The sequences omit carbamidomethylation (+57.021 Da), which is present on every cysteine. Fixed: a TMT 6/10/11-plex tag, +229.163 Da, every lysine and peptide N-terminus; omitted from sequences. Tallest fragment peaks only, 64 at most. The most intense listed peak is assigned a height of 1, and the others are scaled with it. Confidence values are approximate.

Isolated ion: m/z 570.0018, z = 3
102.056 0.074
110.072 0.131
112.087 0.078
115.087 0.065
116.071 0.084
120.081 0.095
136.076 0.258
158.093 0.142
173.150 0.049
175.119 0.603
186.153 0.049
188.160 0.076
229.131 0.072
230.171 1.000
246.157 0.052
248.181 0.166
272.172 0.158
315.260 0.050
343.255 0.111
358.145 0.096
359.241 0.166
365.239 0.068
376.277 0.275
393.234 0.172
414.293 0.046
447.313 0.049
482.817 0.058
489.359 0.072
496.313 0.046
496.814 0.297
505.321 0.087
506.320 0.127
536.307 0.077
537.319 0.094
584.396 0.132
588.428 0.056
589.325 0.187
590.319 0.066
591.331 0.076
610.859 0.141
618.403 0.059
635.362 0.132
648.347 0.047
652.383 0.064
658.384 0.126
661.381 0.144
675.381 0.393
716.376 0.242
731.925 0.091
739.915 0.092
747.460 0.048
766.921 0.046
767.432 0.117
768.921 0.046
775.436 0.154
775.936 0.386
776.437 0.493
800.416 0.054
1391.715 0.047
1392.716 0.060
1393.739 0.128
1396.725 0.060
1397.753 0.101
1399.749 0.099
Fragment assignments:
175.119: y1+ +R
246.157: y2+ +A
359.241: y3+ +I
716.376: y6+ +PME
537.319: y7++ +K
658.384: y9++ +LE
393.234: b1+ +Y
506.320: b2+ +L
635.362: b3+ +E
496.814: b4++ +K
610.859: b6++ +PM
675.381: b7++ +E
731.925: b8++ +I
158.093: y1-NH3+
229.131: y2-NH3+
365.239: a1+
358.145: PME internal
102.056: imm(E)
112.087: imm(R-NH3)
136.076: imm(Y)
230.171: cleaved tag
Proposed peptide: YLEKPMEIAR (99%)
Formula: C72[13C]8H132N16[15N]2O20S | Calculated mass: 1706.9795 Da | Bond coverage: 8 of 9 | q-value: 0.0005 | Taxon: Homo sapiens | Stretches of unproven order: P5-M6

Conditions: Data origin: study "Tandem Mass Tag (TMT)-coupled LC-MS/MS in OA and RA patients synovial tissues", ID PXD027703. The sample derives from Homo sapiens. Sample details: run type: fraction series; material: synovial tissue; mixed groups: rheumatoid arthritis pools and osteoarthritis pools; extract: high pH reversed-phase peptide fraction. Cleaved with trypsin. Instrument: Q Exactive (fragmentation by HCD).